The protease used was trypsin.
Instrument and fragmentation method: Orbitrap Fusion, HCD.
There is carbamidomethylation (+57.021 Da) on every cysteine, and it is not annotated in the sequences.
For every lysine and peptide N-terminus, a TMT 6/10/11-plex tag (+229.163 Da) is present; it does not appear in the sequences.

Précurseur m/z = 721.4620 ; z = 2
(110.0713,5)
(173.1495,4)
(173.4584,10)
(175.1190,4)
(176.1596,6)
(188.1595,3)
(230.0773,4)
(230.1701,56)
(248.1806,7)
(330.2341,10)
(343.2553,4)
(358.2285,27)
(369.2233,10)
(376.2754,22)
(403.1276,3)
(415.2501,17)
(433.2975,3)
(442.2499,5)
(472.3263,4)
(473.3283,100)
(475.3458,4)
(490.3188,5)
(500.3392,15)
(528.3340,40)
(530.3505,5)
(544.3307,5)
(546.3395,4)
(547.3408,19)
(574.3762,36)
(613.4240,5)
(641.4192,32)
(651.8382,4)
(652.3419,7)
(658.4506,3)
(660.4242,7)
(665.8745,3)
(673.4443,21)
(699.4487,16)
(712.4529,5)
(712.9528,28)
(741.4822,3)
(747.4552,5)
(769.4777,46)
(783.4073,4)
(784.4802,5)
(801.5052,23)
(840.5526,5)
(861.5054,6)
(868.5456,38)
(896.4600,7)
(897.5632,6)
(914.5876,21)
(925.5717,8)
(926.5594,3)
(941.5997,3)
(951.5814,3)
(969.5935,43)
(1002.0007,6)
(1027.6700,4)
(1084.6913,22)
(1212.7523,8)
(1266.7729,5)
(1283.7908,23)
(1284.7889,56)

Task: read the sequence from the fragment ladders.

The precursor, m/z 721.4620 with charge state 2+, has neutral mass 1440.909 Da.

y series, read from the C-terminus, starting from water plus a proton (19.018):
y1 376.2754: +357.2576 = K(+229.16)
y2 473.3283: +97.0529 = P
y3 574.3762: +101.0479 = T
y4 673.4443: +99.0681 = V
y5 801.5052: +128.0609 = Q
y6 914.5876: +113.0824 = L/I
y7 1027.6700: +113.0824 = L/I
y8 1084.6913: +57.0213 = G
Beyond the last y ion, up to the whole peptide (MH+): 357.23 = Q with the terminal +229.16

b series, reading in from the N-terminus, initial value a proton (1.007):
b1 358.2285: +357.2212 = Q with the terminal +229.16
b2 415.2501: +57.0216 = G
b3 528.3340: +113.0839 = L/I
b4 641.4192: +113.0852 = L/I
b5 769.4777: +128.0585 = Q
b6 868.5456: +99.0679 = V
b7 969.5935: +101.0479 = T
How far from the last b ion to MH+ minus water? 454.31 = a gap that could be K(+229.16) + P

Result: QGLLQVTPK, 1440.907 Da (calculated). These steps cannot tell L from I.

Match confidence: very strong
Fragment assignments: whole tag at 230.1701, a1 at 330.2341, b1 at 358.2285, y1 at 376.2754, b2 at 415.2501, y2 at 473.3283, a3 at 500.3392, b3 at 528.3340, y3 at 574.3762, a4 at 613.4240, b4 at 641.4192, y4 at 673.4443, p-H2O²⁺ at 712.4529, p-NH3²⁺ at 712.9528, a5 at 741.4822, b5 at 769.4777, y5-NH3 at 784.4802, y5 at 801.5052, a6 at 840.5526, b6 at 868.5456, y6-NH3 at 897.5632, y6 at 914.5876, a7 at 941.5997, b7-H2O at 951.5814, b7 at 969.5935, y7 at 1027.6700, y8 at 1084.6913